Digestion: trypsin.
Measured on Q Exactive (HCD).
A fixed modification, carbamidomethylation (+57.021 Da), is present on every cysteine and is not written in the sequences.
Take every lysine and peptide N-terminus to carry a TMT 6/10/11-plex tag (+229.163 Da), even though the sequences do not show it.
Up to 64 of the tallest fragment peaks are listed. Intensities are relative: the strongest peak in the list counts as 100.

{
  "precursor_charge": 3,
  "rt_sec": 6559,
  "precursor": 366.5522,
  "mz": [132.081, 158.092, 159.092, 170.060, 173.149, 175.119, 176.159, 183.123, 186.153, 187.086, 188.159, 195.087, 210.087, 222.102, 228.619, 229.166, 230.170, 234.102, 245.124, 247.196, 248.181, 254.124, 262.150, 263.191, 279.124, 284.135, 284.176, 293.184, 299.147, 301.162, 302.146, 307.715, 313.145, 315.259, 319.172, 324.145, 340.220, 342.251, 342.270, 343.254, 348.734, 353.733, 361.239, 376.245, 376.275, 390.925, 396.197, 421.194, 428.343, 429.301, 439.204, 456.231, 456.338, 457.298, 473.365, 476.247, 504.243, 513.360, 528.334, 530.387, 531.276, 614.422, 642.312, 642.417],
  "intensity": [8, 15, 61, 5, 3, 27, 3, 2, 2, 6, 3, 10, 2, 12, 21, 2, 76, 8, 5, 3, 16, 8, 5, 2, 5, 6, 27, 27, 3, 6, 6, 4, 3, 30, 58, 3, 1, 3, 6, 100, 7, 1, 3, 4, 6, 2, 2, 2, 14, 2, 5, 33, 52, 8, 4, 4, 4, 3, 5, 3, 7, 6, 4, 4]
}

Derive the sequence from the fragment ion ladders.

With m/z 366.5522 and charge 3+, the precursor has a neutral mass of 1096.635 Da.

With water plus a proton (19.018) as the starting point, the y ladder from the C-terminus reads:
y1 175.119: +156.101 = R
y2 262.150: +87.031 = S
y3 319.172: +57.022 = G
y4 456.231: +137.059 = H
y5 642.312: +186.081 = W
From the last y ion up to MH+: 455.33 = perhaps L/I + L/I, after taking off the terminal +229.16

For the b series, read from the N-terminus and start from a proton (1.007):
b1 343.254: +342.247 = L/I with the terminal +229.16
b2 456.338: +113.084 = L/I
b3 642.417: +186.079 = W

The assignment is LLWHGSR, and calculation gives its mass as 1096.634 Da. Caveat: nothing in these steps tells L from I.

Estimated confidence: almost certain
Annotated peaks:
158.09 → y1-NH3
159.09 → immonium W
175.12 → y1
195.09 → int HG
228.62 → y4++
230.17 → intact tag
245.12 → y2-NH3
262.15 → y2
301.16 → y3-H2O
302.15 → y3-NH3
313.15 → y5-NH3++
315.26 → a1
319.17 → y3
324.15 → int WH
343.25 → b1
428.34 → a2
439.20 → y4-NH3
456.23 → y4
456.34 → b2
614.42 → a3
642.31 → y5
642.42 → b3